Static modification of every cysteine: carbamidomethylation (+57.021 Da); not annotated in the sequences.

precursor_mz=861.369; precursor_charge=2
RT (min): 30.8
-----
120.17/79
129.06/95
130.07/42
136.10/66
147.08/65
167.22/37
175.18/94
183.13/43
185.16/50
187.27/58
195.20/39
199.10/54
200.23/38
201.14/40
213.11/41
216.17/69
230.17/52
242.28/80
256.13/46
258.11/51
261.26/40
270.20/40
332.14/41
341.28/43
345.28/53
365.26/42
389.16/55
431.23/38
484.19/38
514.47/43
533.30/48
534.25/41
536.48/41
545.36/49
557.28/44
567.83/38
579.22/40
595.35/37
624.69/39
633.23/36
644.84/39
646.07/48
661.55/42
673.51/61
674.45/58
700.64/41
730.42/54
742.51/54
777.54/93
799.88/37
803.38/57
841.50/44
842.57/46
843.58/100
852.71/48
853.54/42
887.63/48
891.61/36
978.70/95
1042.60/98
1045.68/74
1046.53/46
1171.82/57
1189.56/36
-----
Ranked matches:
  TNDDSFSNVM[Oxidation]TEAFK (prob. 0.99)
PTMs: oxidation on M10
Molecular formula: C72H108N18O29S
Theoretical neutral mass: 1720.7250 Da
Share of listed intensity explained: 19%
Source protein: Small ribosomal subunit protein bS1 (rpsA, P57395)
Location: 538-552
Measured neutral mass: 1720.723 Da
Residues whose order the peaks leave open: T1-N2, D3-S5, S7-N8, T11-E12, A13-F14
Identified fragments:
120.17 imm(F)
147.08 y1
216.17 b2
365.26 y3
533.30 b5
595.35 y5
742.51 y6
841.50 y7
852.71 p-H2O++
1042.60 y9
1189.56 y10

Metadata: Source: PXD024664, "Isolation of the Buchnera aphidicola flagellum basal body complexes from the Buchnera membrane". The sample was taken from Buchnera aphidicola str. APS (Acyrthosiphon pisum). Conditions of this sample: strain: APS (symbiont of Acyrthosiphon pisum); material: Buchnera cells isolated from pea aphids; host: Acyrthosiphon pisum line LSR1, 4th instar. Peptides were produced with trypsin as the protease. The mass spectrometer was Orbitrap Fusion. The fragment scans are low resolution (about ±0.5 m/z).